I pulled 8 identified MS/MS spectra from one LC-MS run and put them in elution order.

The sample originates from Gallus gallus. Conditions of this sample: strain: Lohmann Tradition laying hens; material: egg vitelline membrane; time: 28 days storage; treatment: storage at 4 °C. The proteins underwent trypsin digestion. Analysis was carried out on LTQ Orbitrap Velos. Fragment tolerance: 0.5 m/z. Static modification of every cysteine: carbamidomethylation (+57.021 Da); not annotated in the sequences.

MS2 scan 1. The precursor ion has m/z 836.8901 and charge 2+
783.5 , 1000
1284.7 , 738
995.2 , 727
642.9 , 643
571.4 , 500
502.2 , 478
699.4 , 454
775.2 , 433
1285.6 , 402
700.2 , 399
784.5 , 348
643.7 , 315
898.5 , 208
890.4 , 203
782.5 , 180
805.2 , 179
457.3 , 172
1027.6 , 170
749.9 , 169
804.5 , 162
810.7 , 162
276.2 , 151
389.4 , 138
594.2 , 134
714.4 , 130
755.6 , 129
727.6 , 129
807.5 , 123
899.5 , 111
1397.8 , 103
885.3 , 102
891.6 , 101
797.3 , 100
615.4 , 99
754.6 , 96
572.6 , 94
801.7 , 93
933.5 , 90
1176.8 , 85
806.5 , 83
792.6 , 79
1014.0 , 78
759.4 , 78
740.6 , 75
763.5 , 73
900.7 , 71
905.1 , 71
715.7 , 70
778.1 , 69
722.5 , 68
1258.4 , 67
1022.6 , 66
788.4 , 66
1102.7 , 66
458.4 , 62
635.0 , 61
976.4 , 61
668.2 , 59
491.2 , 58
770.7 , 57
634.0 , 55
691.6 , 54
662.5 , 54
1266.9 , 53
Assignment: FQLPCEDPDNPGKR 0.99
Monoisotopic mass: 1671.7675 Da
Annotation: 276.2 is b2; 389.4 is b3; 457.3 is y4; 571.4 is y5; 634.0 is y11-H2O²⁺; 642.9 is y11²⁺; 699.4 is y12²⁺; 749.9 is b13²⁺; 754.6 is y13-H2O²⁺; 763.5 is y13²⁺; 775.2 is b6; 783.5 is y7; 784.5 is y7 iso1; 890.4 is b7; 891.6 is b7 iso1; 898.5 is y8; 899.5 is y8 iso1; 1027.6 is y9; 1102.7 is b9; 1284.7 is y11; 1285.6 is y11 iso1; 1397.8 is y12

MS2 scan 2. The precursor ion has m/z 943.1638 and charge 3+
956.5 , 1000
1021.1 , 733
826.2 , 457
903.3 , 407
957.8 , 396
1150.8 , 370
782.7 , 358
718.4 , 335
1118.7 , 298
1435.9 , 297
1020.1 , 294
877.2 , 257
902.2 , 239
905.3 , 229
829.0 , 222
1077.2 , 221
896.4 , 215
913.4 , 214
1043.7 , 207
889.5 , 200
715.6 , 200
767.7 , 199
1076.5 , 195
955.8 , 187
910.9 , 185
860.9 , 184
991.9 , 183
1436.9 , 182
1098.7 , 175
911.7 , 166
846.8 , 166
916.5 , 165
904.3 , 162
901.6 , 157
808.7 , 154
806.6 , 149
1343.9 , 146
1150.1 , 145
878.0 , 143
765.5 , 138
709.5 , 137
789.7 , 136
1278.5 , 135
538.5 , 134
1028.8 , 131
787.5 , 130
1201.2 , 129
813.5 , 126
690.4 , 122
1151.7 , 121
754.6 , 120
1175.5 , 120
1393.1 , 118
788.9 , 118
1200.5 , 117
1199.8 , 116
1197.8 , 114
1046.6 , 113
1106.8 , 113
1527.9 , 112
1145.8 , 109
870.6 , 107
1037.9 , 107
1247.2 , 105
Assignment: AKETVM[+15.9949]LGAFISKPSASHPSGSGTVVPR 0.99
Monoisotopic mass: 2826.4698 Da
Annotation: 715.6 is y7; 718.4 is y15²⁺ or y22³⁺; 754.6 is y8-H2O; 782.7 is y16²⁺; 826.2 is y17²⁺; 877.2 is y26³⁺; 956.5 is y10; 991.9 is y20²⁺; 1028.8 is b20²⁺; 1046.6 is b10-H2O; 1150.1 is y23²⁺; 1199.8 is y24²⁺; 1393.1 is b13; 1435.9 is y15; 1436.9 is y15 iso1

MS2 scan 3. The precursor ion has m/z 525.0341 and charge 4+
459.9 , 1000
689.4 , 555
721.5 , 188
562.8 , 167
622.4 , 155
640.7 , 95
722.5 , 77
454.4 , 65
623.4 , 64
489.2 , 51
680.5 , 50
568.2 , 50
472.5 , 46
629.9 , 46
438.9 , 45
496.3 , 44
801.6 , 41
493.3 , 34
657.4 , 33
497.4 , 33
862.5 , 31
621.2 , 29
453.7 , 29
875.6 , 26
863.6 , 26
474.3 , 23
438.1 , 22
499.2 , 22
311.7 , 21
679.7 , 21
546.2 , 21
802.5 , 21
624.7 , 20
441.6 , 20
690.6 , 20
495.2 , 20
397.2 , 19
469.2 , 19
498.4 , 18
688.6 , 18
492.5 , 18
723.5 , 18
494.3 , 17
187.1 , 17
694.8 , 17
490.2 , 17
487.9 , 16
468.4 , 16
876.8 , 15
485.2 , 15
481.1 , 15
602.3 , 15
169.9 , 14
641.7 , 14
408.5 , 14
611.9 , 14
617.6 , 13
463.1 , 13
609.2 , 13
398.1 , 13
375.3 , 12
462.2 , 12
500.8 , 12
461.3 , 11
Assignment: LPWPQVPGVM[+15.9949]RPLNPSHR 0.99
Monoisotopic mass: 2096.1102 Da
Annotation: 459.9 is y12³⁺; 496.3 is y4; 622.4 is b5; 623.4 is b5 iso1; 640.7 is y11²⁺; 721.5 is b6; 722.5 is b6 iso1; 875.6 is b8; 876.8 is b8 iso1

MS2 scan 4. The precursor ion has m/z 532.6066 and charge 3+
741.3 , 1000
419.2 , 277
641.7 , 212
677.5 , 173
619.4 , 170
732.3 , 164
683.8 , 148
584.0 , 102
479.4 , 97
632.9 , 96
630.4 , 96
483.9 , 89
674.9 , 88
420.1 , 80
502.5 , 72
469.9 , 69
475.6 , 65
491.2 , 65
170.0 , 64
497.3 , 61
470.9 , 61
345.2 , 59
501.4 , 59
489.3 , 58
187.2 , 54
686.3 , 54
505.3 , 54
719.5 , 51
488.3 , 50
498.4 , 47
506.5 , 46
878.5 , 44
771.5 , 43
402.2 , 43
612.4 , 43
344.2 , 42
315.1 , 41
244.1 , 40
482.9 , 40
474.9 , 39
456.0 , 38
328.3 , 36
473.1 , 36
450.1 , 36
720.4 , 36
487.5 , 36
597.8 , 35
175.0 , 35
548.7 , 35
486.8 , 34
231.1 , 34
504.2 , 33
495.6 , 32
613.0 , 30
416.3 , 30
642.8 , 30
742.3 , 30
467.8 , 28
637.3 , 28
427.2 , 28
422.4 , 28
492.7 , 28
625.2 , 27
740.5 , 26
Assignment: GWAPPDKTIINATDP 0.99
Monoisotopic mass: 1594.7991 Da
Annotation: 231.1 is y2; 244.1 is b2; 315.1 is b3; 483.9 is b9²⁺; 584.0 is y11-H2O²⁺; 630.4 is y6; 641.7 is y12²⁺; 683.8 is b13²⁺; 732.3 is b14-H2O²⁺ or b14-NH3²⁺; 741.3 is b14²⁺

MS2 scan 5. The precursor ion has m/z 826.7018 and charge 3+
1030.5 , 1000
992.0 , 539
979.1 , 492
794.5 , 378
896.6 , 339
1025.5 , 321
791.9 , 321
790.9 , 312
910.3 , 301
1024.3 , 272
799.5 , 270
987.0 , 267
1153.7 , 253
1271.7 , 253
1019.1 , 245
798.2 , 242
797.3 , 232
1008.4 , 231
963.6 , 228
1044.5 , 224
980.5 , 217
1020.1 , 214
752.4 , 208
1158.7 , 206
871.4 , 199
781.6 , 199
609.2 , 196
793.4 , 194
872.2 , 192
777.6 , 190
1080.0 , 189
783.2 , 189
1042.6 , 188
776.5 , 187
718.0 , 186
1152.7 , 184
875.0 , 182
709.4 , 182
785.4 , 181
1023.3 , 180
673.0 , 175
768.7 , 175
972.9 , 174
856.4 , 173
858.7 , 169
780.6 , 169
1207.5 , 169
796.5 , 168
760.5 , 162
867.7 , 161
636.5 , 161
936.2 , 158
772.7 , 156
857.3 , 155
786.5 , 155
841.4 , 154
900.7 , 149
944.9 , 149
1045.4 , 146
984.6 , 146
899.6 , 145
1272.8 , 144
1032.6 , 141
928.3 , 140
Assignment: IGNNIYSPGELIYSTM[+15.9949]DSDGCR 0.90
Monoisotopic mass: 2477.0839 Da
Annotation: 636.5 is b12²⁺; 709.4 is y6; 841.4 is b8-H2O; 856.4 is y7; 1044.5 is y9; 1152.7 is b21²⁺; 1158.7 is b11; 1207.5 is y10; 1271.7 is b12; 1272.8 is b12 iso1

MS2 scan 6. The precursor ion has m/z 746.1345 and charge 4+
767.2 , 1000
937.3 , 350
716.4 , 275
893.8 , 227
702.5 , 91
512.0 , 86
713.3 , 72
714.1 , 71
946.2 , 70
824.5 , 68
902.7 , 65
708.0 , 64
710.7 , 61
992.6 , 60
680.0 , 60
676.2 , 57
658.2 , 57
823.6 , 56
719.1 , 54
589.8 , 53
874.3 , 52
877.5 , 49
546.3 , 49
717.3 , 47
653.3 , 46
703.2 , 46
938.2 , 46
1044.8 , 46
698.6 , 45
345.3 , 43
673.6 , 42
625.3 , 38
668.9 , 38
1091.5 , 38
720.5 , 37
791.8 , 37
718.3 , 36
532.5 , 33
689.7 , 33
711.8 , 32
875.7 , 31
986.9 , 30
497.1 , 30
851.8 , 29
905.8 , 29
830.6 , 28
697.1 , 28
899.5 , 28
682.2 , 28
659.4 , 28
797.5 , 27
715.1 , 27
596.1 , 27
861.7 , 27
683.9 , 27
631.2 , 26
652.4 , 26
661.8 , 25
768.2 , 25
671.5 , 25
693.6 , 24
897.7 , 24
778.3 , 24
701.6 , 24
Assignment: SRVQCVFDVSGTLPPEEASLVYFPKR 0.90
Monoisotopic mass: 2980.5117 Da
Annotation: 512.0 is y13³⁺; 702.5 is a6 or y19³⁺; 716.4 is b13-H2O²⁺; 767.2 is y13²⁺; 877.5 is b7; 893.8 is y16-H2O²⁺; 992.6 is b8; 1091.5 is b9

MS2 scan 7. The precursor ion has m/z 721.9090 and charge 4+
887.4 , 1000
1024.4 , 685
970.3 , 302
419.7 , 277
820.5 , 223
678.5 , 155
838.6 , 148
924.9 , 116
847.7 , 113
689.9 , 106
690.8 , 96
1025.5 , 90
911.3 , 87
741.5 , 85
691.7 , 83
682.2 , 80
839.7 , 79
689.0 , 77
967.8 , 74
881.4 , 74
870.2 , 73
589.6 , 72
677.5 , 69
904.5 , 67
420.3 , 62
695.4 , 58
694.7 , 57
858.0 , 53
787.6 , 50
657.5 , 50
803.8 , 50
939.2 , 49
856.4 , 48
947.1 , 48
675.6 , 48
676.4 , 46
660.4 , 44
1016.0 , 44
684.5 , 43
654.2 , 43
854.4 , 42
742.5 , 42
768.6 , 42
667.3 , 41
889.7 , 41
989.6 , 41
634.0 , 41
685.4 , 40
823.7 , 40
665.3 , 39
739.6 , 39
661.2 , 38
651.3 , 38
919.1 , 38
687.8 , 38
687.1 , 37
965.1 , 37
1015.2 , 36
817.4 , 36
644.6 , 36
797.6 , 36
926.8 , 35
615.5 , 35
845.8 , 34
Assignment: LLSISNTLHLVSPAKTEEIPPLIENR 0.90
Monoisotopic mass: 2883.6070 Da
Annotation: 419.7 is y7²⁺; 741.5 is y6; 742.5 is y6 iso1; 820.5 is y7-H2O or y22³⁺; 838.6 is y7 or b16²⁺; 847.7 is y15²⁺; 924.9 is y25³⁺; 1024.4 is b19²⁺

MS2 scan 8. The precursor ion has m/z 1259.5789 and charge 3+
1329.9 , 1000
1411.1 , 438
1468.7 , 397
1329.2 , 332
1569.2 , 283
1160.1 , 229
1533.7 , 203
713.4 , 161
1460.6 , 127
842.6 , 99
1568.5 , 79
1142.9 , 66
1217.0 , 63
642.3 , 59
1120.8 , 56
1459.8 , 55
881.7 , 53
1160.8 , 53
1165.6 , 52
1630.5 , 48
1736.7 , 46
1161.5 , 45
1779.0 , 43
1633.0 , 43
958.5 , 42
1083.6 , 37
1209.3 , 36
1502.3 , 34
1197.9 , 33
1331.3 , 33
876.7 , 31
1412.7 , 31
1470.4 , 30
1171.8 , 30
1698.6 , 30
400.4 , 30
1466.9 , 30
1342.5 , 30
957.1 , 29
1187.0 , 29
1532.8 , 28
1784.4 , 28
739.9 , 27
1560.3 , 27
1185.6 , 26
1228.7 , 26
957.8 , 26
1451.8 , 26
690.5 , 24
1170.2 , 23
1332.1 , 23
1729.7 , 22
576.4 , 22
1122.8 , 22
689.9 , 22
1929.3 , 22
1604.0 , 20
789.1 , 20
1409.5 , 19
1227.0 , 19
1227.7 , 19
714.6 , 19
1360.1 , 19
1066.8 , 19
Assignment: [-17.0265]-QIECQAEDYPEISIEQVGQVVQCDVHYGLVCK 0.90
Monoisotopic mass: 3775.7168 Da
Annotation: 576.4 is y5; 642.3 is b5; 713.4 is b6; 714.6 is b6 iso1; 842.6 is b7; 876.7 is y7; 881.7 is y15²⁺; 1160.1 is y20²⁺; 1329.2 is y23²⁺; 1411.1 is y24²⁺; 1468.7 is y25²⁺; 1532.8 is y26²⁺; 1568.5 is y27²⁺